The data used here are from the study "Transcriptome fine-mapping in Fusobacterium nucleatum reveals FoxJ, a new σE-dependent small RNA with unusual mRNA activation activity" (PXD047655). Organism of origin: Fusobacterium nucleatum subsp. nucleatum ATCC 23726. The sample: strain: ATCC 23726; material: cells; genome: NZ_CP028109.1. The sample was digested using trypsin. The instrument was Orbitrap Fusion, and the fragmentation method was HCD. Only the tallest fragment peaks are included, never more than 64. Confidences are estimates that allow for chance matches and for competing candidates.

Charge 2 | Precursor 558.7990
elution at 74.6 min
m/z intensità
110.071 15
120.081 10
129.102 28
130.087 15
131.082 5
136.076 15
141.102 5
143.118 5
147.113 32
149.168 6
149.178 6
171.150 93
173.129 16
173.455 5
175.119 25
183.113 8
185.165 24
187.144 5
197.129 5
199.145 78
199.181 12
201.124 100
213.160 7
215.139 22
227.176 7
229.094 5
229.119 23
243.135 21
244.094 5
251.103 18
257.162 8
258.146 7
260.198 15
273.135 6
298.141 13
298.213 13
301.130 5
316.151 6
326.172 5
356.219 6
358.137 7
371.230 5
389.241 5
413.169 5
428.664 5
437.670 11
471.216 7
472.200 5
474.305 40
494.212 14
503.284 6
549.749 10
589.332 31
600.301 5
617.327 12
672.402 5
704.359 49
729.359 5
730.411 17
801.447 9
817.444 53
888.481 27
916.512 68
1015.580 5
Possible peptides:
  DLSALNNELK (confidence 0.99)
Modified residues: none
Calculated mass: 1115.5823 Da
Intensity explained: 29%
Backbone bonds with an ion: 8 of 9
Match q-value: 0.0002
Protein's organism: Fusobacterium nucleatum
Fragment assignments: [(147.113, "y1+ +K"), (260.198, "y2+ +L"), (389.241, "y3+ +E"), (503.284, "y4+ +N"), (617.327, "y5+ +N"), (730.411, "y6+ +L"), (801.447, "y7+ +A"), (888.481, "y8+ +S"), (229.119, "b2+ +DL"), (316.151, "b3+ +S"), (129.102, "y1-H2O+"), (130.087, "y1-NH3+"), (371.230, "y3-H2O+"), (600.301, "y5-NH3+"), (298.141, "b3-H2O+"), (201.124, "a2+"), (358.137, "NNE internal")]
Likely co-fragmented peptide: VVVIDDSIVR [z=2] - y1+ 175.119, b2+ 199.145, b3+ 298.213, y4+ 474.305, y5+ 589.332, y6+ 704.359, y7+ 817.444, y8+ 916.512, y9+ 1015.580